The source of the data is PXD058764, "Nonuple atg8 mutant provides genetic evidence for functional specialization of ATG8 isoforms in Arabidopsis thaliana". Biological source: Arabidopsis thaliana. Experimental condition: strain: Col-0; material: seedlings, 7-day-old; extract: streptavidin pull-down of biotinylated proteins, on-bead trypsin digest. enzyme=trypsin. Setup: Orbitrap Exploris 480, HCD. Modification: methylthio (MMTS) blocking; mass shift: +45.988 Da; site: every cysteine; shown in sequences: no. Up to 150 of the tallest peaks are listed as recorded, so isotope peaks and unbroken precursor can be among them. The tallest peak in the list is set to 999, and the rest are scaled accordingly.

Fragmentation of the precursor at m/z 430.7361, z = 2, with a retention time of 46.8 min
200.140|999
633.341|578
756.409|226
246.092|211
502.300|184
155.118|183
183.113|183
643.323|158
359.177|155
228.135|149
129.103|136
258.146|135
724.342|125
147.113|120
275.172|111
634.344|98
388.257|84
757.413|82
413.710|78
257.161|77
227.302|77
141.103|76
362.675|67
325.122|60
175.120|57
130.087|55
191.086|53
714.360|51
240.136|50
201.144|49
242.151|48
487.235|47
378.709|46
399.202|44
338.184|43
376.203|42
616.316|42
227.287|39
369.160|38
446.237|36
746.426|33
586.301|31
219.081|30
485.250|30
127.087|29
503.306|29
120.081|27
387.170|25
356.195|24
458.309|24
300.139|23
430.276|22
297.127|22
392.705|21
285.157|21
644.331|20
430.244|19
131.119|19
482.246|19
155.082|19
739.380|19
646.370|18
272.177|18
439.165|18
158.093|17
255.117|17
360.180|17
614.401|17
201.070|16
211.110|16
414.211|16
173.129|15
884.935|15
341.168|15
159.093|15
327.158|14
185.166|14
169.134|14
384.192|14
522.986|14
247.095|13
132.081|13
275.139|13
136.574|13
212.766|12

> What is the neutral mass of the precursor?
The m/z less the proton mass (1.00728), all multiplied by 2, is 859.458 Da.

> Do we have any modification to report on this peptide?
No reportable modification.

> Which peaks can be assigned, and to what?
y1 +K (147.113), y2 +Q (275.172), y3 +L (388.257), y4 +N (502.300), y5 +M (633.341), y6 +I (746.426), b2 +NI (228.135), b3 +M (359.177), b5 +NL (586.301), b6 +Q (714.360), y1-H2O (129.103), y1-NH3 (130.087), y2-H2O (257.161), y2-NH3 (258.146), y5-NH3 (616.316), b2-NH3 (211.110), b3-H2O (341.168), a2 (200.140), internal LQ (242.151), internal MN (246.092), internal NLQ (356.195), internal MNLQ (487.235), a2 M+1 (201.144), internal MN M+1 (247.095), b3 M+1 (360.180), y4 M+1 (503.306), y5 M+1 (634.344)

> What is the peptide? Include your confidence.
NIMNLQK
Match confidence: 0.99

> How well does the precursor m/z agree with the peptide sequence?
Taking 430.7366 as the calculated m/z, the error equals -1.1 ppm.

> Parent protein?
UDP-glucose 6-dehydrogenase 2 (UGD2, Q9LIA8), residues 448 to 454 (shared; other genes: 1).